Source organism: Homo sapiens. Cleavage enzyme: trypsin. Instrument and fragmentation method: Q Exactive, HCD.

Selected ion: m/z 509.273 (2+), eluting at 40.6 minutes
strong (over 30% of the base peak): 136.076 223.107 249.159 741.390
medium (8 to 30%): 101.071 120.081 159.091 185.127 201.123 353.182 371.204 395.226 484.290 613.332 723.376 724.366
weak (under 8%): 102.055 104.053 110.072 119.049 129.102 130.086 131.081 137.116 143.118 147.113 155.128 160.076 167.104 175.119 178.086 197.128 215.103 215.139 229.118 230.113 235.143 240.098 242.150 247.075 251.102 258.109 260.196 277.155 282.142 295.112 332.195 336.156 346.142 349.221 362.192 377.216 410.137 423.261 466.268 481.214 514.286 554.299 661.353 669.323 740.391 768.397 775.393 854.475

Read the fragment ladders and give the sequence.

Precursor record: m/z 509.273 | charge 2+ | neutral mass 1016.531 Da.

y ladder as read from the C-terminus, with water plus a proton (19.018) as the base:
y1 185.127: +166.109 = R(+10.01)
y2 371.204: +186.077 = W
y3 484.290: +113.086 = L/I
y4 613.332: +129.042 = E
y5 741.390: +128.058 = Q
y6 854.475: +113.085 = L/I
Going from the last y ion to the whole peptide (MH+): 163.06 = Y

This spectrum was matched to YIQELWR(+10.01), which has a computed mass of 1016.532 Da. Note that the steps do not separate L from I.

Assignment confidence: very strong
What each peak is: 185.127 y1; 371.204 y2; 484.290 y3; 613.332 y4; 741.390 y5; 854.475 y6; 277.155 b2; 723.376 y5-H2O; 724.366 y5-NH3; 362.192 y5-H2O++; 249.159 a2; 377.216 a3; 230.113 int. QE-CO; 240.098 int. QE-H2O; 242.150 int. IQ; 258.109 int. QE; 101.071 imm. Q; 102.055 imm. E; 136.076 imm. Y; 159.091 imm. W